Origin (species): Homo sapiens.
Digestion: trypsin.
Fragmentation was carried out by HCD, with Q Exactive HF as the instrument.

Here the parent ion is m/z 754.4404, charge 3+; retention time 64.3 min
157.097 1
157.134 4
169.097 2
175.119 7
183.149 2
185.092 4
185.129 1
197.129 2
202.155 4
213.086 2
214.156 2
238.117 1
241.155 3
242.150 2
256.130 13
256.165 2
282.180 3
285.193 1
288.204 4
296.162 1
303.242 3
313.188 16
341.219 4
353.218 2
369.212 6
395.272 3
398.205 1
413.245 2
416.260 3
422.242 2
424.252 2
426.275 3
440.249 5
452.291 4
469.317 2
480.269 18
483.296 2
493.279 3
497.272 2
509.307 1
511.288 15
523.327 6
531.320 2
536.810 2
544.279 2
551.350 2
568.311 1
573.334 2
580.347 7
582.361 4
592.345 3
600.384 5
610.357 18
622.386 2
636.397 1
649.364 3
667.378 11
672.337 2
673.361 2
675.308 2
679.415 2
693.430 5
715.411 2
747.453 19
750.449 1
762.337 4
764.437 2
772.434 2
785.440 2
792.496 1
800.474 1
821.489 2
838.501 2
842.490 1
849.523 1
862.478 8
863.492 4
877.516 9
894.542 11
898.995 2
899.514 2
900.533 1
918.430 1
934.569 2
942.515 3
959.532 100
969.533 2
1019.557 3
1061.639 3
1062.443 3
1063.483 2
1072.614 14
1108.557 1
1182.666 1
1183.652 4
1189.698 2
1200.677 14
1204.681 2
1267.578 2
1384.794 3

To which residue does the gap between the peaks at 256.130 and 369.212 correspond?
Difference 113.082, in line with leucine or isoleucine (L/I) (residue mass 113.084).

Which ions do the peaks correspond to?
175.12 y1; 288.20 y2; 416.26 y3; 600.38 y4; 747.45 y5; 862.48 y6; 959.53 y7; 480.27 y7(2+); 1072.61 y8; 536.81 y8(2+); 1200.68 y9; 1384.79 y10; 185.09 b2; 256.13 b3; 369.21 b4; 440.25 b5; 511.29 b6; 610.36 b7; 667.38 b8; 764.44 b9; 877.52 b10; 1061.64 b11; 531.32 b11(2+); 1189.70 b12; 1182.67 y9-18; 1183.65 y9-17; 238.12 b3-18; 422.24 b5-18; 493.28 b6-18; 592.35 b7-18; 649.36 b8-18; 157.10 a2; 341.22 a4; 483.30 a6; 582.36 a7; 849.52 a10; 157.13 int. AI-28; 169.10 int. PA; 185.13 int. AI; 213.09 int. PD; 214.16 int. QL-28; 242.15 int. QL; 256.17 int. AIA; 282.18 int. PAI; 285.19 int. K(prop)Q-28; 313.19 int. K(prop)Q; 353.22 int. PAIA; 424.25 int. PAIAA; 523.33 int. PIK(prop)Q; 544.28 int. PDFK(prop); 672.34 int. PDFK(prop)Q

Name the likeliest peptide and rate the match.
SPAIAAVGPIK(prop)QLPDFK(prop)QIR
Match probability: 0.90

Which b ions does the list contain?
b2, b3, b4, b5, b6, b7, b8, b9, b10, b11 and b12.

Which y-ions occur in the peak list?
y1, y2, y3, y4, y5, y6, y7, y8, y9 and y10.

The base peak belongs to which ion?
You are looking at y7 at m/z 959.532, which corresponds to the last 7 residues (PDFKQIR), charge 1+.

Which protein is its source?
Mitochondrial-processing peptidase subunit beta (PMPCB, O75439), residues 462 to 481.